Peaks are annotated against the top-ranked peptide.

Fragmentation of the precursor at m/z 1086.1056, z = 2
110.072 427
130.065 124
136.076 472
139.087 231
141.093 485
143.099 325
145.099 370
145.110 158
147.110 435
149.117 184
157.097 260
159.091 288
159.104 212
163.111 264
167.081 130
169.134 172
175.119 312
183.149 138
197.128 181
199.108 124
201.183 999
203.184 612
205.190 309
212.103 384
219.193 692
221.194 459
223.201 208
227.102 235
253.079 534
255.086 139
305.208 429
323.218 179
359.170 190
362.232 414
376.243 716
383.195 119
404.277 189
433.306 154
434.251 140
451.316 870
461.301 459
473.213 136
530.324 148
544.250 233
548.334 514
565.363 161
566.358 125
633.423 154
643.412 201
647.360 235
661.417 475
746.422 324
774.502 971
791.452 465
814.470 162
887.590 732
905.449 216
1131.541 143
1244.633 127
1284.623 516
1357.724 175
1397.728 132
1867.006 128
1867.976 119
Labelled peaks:
b1	362.232
a2	433.306
y1	451.316
b2	461.301
b3-18	530.324
b3	548.334
a4	633.423
b4-18	643.412
b4	661.417
b5	774.502
y4	814.470
b6	887.590
y8	1284.623
y9	1397.728
Sequences that fit:
- [+304.2054]-GVSILLPEEDFTDK[+304.2054] [almost certain]
Mods: an iTRAQ 8-plex tag on the N-terminus and an iTRAQ 8-plex tag on K14
Chemical formula: C84[13C]14H159N21[15N]2O31
Theoretical neutral mass: 2170.1983 Da
Error: -0.7 ppm
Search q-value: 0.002
Organism: Penaeus vannamei
Observed mass: 2170.197 Da
Residues the ladder does not order: P7-D10, F11-D13

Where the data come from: Origin (species): Penaeus vannamei. Sample details: material: hepatopancreas; treatment: white spot syndrome virus infection; time: 12 h post infection. Proteins were proteolysed with trypsin. Tandem mass spectra were obtained on Q Exactive HF.